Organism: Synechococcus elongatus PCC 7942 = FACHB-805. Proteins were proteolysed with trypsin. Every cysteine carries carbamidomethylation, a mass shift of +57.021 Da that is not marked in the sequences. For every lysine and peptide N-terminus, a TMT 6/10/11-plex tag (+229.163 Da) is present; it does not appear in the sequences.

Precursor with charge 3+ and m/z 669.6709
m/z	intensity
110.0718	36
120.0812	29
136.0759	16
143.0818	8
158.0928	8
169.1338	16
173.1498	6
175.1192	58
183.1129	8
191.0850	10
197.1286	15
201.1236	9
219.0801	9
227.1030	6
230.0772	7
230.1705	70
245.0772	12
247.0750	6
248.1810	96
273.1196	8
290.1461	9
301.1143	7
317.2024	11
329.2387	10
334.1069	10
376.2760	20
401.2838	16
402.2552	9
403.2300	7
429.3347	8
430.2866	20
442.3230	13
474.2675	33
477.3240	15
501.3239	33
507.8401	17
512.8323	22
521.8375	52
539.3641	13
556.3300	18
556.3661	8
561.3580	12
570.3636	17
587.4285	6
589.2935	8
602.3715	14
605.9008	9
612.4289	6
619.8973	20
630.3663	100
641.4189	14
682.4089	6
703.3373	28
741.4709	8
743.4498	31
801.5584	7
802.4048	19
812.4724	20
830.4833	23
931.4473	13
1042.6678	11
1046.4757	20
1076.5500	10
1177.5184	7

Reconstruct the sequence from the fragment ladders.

The precursor sits at m/z 669.6709 with charge 3+, so the neutral mass is 2005.991 Da.

Stepping through the y ions from the C-terminus, beginning from water plus a proton (19.018):
y1 175.1192: +156.1014 = R
y2 290.1461: +115.0269 = D
y3 403.2300: +113.0839 = L/I
y4 474.2675: +71.0375 = A
y5 589.2935: +115.0260 = D
y6 703.3373: +114.0438 = N
y7 802.4048: +99.0675 = V
y8 931.4473: +129.0425 = E
y9 1046.4757: +115.0284 = D
y10 1177.5184: +131.0427 = M
Subtracting the last y ion from MH+: 829.48 = an unresolved gap

The b ions, taken from the N-terminus, build up from a proton (1.007):
b1 317.2024: +316.1951 = S with the terminal +229.16
b2 430.2866: +113.0842 = L/I
b3 501.3239: +71.0373 = A
b4 630.3663: +129.0424 = E
b5 743.4498: +113.0835 = L/I
b6 830.4833: +87.0335 = S
b8 1076.5500: +246.0667 = a gap (could be D + M, in either order)

The peptide in the match is SLAEISMDEVNDAIDR, at 2005.983 Da by calculation. The masses do not tell L from I, so that choice is not read from the ladders.

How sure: 0.99
Annotation: 175.1192 y1 | 290.1461 y2 | 403.2300 y3 | 474.2675 y4 | 589.2935 y5 | 703.3373 y6 | 802.4048 y7 | 931.4473 y8 | 1046.4757 y9 | 1177.5184 y10 | 317.2024 b1 | 430.2866 b2 | 501.3239 b3 | 630.3663 b4 | 743.4498 b5 | 830.4833 b6 | 1076.5500 b8 | 158.0928 y1-NH3 | 273.1196 y2-NH3 | 812.4724 b6-H2O | 602.3715 a4 | 301.1143 internal-NDA | 334.1069 internal-SMD | 230.1705 intact tag